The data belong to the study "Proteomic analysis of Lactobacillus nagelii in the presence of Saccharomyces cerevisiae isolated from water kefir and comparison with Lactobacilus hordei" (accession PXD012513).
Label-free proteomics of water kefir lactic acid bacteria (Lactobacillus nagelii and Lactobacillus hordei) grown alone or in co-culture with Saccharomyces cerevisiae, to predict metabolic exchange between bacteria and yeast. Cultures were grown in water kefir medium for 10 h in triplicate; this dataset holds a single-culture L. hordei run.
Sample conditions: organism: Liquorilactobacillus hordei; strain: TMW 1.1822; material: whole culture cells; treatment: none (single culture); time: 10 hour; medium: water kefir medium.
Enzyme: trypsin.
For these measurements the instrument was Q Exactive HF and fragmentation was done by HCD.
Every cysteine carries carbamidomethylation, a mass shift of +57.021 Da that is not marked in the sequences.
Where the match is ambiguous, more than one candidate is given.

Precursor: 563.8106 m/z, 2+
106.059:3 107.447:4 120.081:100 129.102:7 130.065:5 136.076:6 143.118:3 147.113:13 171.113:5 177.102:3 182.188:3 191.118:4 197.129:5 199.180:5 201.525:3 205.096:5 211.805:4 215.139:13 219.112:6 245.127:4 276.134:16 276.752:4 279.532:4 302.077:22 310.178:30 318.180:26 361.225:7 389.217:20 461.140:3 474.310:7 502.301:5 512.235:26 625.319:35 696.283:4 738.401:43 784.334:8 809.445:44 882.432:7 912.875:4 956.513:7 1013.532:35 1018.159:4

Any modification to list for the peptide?
No reportable modification.

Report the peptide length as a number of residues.
Its length is 10 residues.

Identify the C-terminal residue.
Lysine, symbol K.

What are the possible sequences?
LGFAIISDYK
Assignment confidence: 0.99

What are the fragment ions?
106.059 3 none
107.447 4 none
120.081 100 imm F
129.102 7 y1-H2O
130.065 5 none
136.076 6 imm Y
143.118 3 a2
147.113 13 y1
171.113 5 b2
177.102 3 int. GF-CO
182.188 3 none
191.118 4 int. FA-CO
197.129 5 none
199.180 5 none
201.525 3 none
205.096 5 int. GF
211.805 4 none
215.139 13 none
219.112 6 int. FA
245.127 4 none
276.134 16 int. GFA
276.752 4 none
279.532 4 none
302.077 22 none
310.178 30 y2
318.180 26 b3
361.225 7 a4
389.217 20 b4
461.140 3 none
474.310 7 a5
502.301 5 b5
512.235 26 y4
625.319 35 y5
696.283 4 none
738.401 43 y6
784.334 8 none
809.445 44 y7
882.432 7 none
912.875 4 none
956.513 7 y8
1013.532 35 y9
1018.159 4 none

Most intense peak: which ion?
The peak at m/z 120.081 is assigned to imm F, which represents the immonium ion of phenylalanine.

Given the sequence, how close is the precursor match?
Theoretical m/z = 563.8108, thus error = -0.3 ppm.

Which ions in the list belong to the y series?
y1, y2, y4, y5, y6, y7, y8 and y9.